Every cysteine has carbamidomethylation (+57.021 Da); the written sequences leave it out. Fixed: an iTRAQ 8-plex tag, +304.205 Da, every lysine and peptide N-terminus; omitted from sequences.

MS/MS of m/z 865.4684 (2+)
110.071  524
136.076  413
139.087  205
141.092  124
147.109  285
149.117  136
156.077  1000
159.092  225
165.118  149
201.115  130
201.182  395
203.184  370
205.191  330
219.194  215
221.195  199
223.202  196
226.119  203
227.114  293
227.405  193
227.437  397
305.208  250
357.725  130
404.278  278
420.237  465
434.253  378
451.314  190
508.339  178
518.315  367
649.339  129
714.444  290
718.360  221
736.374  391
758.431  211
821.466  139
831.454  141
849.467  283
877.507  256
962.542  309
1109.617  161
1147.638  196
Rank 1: VNPVYVGNVAWAH [very strong]
PTMs: only the fixed ones | Chemical formula: C74[13C]7H120N21[15N]O20 | Calculated mass: 1728.9254 Da | Precursor mass error: -1.8 ppm | Cleavages seen: 7 of 12 | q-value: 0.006 | Source protein: 3 beta-hydroxysteroid dehydrogenase/Delta 5-->4-isomerase (3BHSD, A0A8C2NC53) | Location: 227-239 | Neutral mass: 1728.922 Da | Peptide ends: one end was not made by the enzyme | Order not shown by the fragments: P3-V4, V6-N8, V9-W11
Explained peaks: 156.08 = y1; 110.07 = imm H; 136.08 = imm Y; 518.32 = b2; 227.11 = y2; 714.44 = b4; 404.28 = b1; 877.51 = b5; 159.09 = imm W; 1147.64 = b8

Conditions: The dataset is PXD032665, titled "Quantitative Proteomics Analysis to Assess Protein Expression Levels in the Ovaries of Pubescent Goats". Organism(s): Capra hircus. Recorded for this sample: strain: Anhui white goat; material: ovary; itraq mix: prepubertal and pubertal ovaries. Peptides were generated by digestion with trypsin. What were the spectra measured on? Q Exactive HF.